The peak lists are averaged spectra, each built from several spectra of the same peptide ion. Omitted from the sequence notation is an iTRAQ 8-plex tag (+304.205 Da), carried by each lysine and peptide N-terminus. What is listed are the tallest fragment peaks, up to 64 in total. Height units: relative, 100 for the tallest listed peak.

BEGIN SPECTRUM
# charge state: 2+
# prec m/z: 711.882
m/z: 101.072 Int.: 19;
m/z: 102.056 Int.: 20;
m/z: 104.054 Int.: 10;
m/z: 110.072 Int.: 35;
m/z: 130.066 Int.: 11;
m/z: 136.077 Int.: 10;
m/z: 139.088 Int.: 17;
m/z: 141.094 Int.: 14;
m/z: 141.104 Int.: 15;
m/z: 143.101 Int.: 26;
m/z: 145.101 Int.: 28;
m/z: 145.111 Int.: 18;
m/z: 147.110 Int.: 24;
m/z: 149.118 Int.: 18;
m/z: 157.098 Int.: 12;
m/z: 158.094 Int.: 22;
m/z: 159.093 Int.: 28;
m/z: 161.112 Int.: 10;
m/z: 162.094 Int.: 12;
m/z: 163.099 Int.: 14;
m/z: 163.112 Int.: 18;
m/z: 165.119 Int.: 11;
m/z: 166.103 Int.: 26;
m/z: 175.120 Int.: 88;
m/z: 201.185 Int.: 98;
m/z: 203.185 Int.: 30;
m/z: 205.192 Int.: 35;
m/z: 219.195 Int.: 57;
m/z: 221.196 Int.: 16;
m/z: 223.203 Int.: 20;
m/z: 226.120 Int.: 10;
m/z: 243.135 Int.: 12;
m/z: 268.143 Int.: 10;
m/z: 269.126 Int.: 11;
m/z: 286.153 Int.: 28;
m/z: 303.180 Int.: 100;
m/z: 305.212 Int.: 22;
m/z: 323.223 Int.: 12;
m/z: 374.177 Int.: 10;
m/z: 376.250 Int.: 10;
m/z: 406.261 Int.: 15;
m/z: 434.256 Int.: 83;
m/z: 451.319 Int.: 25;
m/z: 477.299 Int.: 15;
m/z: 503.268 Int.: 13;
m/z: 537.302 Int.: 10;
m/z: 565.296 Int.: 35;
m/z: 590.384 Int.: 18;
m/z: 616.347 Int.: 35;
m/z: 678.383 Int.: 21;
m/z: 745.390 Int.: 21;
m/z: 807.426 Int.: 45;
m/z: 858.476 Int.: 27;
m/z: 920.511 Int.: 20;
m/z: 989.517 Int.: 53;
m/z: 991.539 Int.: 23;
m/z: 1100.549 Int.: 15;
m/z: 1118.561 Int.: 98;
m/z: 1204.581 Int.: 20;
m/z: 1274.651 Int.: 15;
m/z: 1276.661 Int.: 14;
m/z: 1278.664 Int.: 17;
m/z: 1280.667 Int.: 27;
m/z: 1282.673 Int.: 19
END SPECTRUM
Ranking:
1. EMLELAEQR - secure
Modified residues: only the fixed ones | Elemental formula: C53[13C]7H103N16[15N]O20S | Calculated mass: 1421.7491 Da | Cleavages seen: 8 of 8 | Protein: Formate dehydrogenase, nitrate-inducible, iron-sulfur subunit (fdnH, P0AAJ3) | Protein positions: 191-199 | Organism: Escherichia coli
Explained peaks:
- 101.072: Q immonium
- 102.056: E immonium
- 104.054: M immonium
- 158.094: y1-NH3
- 175.120: y1
- 286.153: y2-NH3
- 303.180: y2
- 305.212: whole tag
- 374.177: internal MLE
- 406.261: a1
- 434.256: b1
- 503.268: y4
- 537.302: a2
- 565.296: b2
- 616.347: y5
- 678.383: b3
- 745.390: y6
- 807.426: b4
- 858.476: y7
- 920.511: b5
- 989.517: y8
- 991.539: b6

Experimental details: Sampled organism(s): Escherichia coli. The fragmentation method was HCD.